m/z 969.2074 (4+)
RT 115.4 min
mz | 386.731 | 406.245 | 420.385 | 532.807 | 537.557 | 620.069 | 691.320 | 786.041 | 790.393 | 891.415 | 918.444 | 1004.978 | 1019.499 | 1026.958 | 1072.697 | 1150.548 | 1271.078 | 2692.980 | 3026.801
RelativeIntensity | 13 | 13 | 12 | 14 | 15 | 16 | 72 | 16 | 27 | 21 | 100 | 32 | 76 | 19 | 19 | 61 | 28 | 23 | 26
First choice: TMIGEPMNFVHLTHIGSGEMGAGDGLAMTGAVQEQMR
Est. probability: 0.60
Other contenders: something else (prob. 0.40)
Observed mass: 3872.800 Da
Peak labels:
691.320	y5
790.393	y6
918.444	y8
1019.499	y9
1150.548	y10

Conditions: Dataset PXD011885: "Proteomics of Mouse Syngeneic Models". Biological source: Mus musculus. Sample details: strain: RENCA; tumor type: renal cancer; extract: membrane-enriched fraction. Proteins were digested with trypsin. MS2 spectra: HCD, acquired on Q Exactive.